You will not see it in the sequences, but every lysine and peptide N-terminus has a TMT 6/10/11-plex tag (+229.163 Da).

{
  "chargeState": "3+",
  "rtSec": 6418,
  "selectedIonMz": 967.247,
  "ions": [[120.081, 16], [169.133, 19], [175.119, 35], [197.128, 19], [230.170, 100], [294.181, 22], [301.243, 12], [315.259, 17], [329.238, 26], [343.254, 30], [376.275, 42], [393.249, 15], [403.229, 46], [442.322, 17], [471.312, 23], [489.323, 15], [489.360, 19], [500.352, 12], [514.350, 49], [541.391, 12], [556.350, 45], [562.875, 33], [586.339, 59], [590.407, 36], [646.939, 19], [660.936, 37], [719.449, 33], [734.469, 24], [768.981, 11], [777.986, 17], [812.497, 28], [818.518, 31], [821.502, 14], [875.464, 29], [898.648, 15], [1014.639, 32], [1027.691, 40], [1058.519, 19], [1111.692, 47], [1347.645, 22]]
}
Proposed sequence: VIVKEPPVFSSFPPVVETLK (secure)
PTMs: only the fixed ones; Chemical formula: C131[13C]12H230N25[15N]3O34; Explained intensity: 71%; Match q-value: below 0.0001; Protein: Titin (TTN, A0A5F5PKC5); Precursor neutral mass: 2898.719 Da; Stretches of unproven order: P7-V8, P14-V15
Ions assigned: y1 = 376.275, y2 = 489.360, y3 = 590.407, y4 = 719.449, y5 = 818.518, y7 = 1014.639, y8 = 1111.692, y8 2+ = 556.350, b1 = 329.238, b2 = 442.322, b3 = 541.391, b4 = 898.648, b5 = 1027.691, b5 2+ = 514.350, b6 2+ = 562.875, b8 2+ = 660.936, b9 2+ = 734.469, b10 2+ = 777.986, b11 2+ = 821.502, b10-H2O 2+ = 768.981, b11-H2O 2+ = 812.497, a1 = 301.243, internal PV-CO = 169.133, internal PV = 197.128, internal PPV = 294.181, internal PPVV = 393.249, imm(F) = 120.081, whole tag = 230.170

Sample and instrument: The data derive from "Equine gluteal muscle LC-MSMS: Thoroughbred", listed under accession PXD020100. The sample under study is from Equus caballus. Sample details: strain: Thoroughbred; material: gluteus medius muscle; mixed groups: 5 RER-susceptible and 5 control horses in one TMT11 multiplex. Digested with trypsin. MS/MS acquired on Q Exactive HF.